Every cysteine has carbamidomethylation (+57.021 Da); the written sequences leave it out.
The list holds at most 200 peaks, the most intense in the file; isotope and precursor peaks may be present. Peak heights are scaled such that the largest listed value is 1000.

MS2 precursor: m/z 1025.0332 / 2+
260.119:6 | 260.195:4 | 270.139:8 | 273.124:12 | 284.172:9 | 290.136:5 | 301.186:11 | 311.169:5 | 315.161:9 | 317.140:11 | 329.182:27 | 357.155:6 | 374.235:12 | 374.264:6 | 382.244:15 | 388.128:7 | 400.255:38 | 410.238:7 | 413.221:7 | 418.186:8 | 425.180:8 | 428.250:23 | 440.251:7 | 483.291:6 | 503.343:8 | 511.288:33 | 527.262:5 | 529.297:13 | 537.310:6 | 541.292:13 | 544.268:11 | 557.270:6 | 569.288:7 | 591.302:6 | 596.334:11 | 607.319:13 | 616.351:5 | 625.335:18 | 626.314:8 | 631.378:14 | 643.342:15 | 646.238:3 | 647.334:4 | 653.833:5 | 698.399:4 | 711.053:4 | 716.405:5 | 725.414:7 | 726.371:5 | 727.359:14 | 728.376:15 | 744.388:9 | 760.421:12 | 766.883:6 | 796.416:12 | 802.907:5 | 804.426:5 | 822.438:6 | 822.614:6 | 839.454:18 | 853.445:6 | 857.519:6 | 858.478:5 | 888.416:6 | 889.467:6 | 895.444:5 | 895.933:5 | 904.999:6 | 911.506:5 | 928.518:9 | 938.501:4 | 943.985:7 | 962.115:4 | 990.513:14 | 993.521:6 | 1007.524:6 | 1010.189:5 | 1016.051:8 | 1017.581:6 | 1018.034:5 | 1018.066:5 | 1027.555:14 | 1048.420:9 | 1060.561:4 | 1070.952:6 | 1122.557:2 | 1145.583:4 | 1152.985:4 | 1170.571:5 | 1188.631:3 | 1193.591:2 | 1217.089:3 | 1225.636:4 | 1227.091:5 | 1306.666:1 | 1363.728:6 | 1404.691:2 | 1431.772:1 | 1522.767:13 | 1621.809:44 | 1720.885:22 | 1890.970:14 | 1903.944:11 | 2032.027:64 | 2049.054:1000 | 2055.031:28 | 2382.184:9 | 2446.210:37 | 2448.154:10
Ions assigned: 260.195 y_2, 301.186 a_4, 311.169 b_4-H2O, 329.182 b_4, 374.235 y_3, 400.255 a_5, 410.238 b_5-H2O, 428.250 b_5, 511.288 b_6-H2O, 529.297 b_6, 625.335 b_7-H2O, 626.314 b_7-NH3, 631.378 y_5, 643.342 b_7, 726.371 b_8-H2O, 727.359 b_8-NH3, 744.388 b_8, 760.421 y_6, 839.454 b_9-H2O, 889.467 y_7, 895.444 b_17++, 928.518 b_10, 990.513 y_8, 1621.809 y_14, 1720.885 y_15, 1890.970 y_17, 2049.054 p
Top hit: GTGLVTNTLAMTEEEKNIK (99%)
PTMs: none
Calculated mass: 2048.0460 Da
Precursor mass error: +2.9 ppm
Matched intensity: 68%
Backbone bonds with an ion: 13 of 18
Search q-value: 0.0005
Source protein: Elongation factor Tu, mitochondrial (TUFM, P49411)
Peptide ends: one end was not made by the enzyme
Stretches of unproven order: G1-T2, G3-L4, L9-A10, E15-K16, I18-K19

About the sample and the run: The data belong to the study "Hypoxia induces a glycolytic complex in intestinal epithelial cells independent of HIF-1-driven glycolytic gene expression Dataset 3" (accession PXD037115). Species sampled: Homo sapiens. Experimental condition: strain: Caco-2; material: cells. The digesting enzyme was trypsin. Measured on Q Exactive. The software merged each recognised isotope cluster into one peak at charge 1.